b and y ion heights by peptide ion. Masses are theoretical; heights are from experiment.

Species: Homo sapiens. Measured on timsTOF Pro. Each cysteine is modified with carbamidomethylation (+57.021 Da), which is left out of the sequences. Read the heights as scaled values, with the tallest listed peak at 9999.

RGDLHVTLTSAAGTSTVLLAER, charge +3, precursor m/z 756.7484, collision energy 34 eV
611.831 / 9999 "b12++"
640.341 / 7040 "b13++"
540.793 / 6816 "b10++"
678.368 / 6035 "b6"
601.367 / 5419 "y5"
442.241 / 4860 "b4"
1046.584 / 4357 "y10"
1117.621 / 3855 "y11"
989.563 / 3630 "y9"
1188.658 / 2737 "y12"
1275.690 / 2458 "y13"
801.483 / 1732 "y7"

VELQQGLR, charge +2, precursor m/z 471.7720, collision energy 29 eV
714.426 / 9999 "y6"
601.342 / 8803 "y5"
843.468 / 6508 "y7"
345.224 / 4624 "y3"
473.283 / 4279 "y4"
229.118 / 2226 "b2"

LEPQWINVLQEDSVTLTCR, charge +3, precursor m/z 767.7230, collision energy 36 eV
436.197 / 9999 "y3"
335.150 / 5434 "y2"
1080.499 / 5341 "y9"
951.456 / 5175 "y8"
650.329 / 5146 "y5"
549.281 / 3786 "y4"
325.668 / 3720 "y5++"
654.325 / 3462 "b5"
824.422 / 3042 "y14++"
661.324 / 2944 "y11++"
1321.642 / 2846 "y11"
749.397 / 2588 "y6"
836.429 / 2491 "y7"
1208.558 / 2459 "y10"
767.409 / 2330 "b6"
767.880 / 2330 "y13++"
1093.604 / 1974 "b9"
1350.705 / 1844 "b11"
980.520 / 1715 "b8"
881.452 / 1618 "b7"
981.491 / 1521 "y16++"
1534.753 / 356 "y13"